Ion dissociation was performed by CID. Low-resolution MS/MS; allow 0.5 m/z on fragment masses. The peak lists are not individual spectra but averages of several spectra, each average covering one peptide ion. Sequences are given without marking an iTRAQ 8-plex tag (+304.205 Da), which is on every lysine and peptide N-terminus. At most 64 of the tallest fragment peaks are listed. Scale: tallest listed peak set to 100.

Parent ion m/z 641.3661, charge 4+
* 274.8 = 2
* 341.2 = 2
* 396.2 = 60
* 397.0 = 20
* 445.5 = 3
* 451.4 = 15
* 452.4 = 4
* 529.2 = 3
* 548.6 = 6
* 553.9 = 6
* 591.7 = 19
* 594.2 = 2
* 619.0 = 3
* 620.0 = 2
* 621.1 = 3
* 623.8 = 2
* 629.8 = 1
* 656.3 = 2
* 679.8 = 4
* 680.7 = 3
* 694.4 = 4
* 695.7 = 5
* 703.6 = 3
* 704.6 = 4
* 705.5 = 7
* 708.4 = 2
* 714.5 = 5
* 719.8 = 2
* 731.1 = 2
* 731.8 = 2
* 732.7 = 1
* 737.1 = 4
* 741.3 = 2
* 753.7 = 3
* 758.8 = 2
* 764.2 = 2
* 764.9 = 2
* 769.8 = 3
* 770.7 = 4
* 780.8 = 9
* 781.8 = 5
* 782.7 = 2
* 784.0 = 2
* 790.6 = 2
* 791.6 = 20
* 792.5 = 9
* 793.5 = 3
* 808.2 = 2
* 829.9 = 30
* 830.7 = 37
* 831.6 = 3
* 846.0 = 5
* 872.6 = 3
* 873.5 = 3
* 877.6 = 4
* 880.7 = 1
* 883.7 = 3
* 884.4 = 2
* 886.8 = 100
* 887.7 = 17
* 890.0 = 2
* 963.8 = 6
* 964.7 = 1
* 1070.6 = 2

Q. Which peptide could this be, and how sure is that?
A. LLEELHVEYEVLPGWK
Confidence in the match: almost certain

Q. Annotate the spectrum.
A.
* 396.2 = y4²⁺
* 451.4 = y1
* 452.4 = y1 M+1
* 694.4 = y3
* 780.8 = b10²⁺
* 791.6 = y4
* 792.5 = y4 M+1
* 829.9 = b11²⁺
* 886.8 = b12²⁺
* 963.8 = b14²⁺

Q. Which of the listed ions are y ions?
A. y1, y3 and y4.

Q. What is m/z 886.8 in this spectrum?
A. Peak m/z 886.8 -> b12²⁺: the first 12 residues (LLEELHVEYEVL), charge 2+.

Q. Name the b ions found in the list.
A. b10, b11, b12 and b14.

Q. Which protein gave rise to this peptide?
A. Adenylosuccinate synthetase, chloroplastic (PURA, Q96529), residues 429 to 444.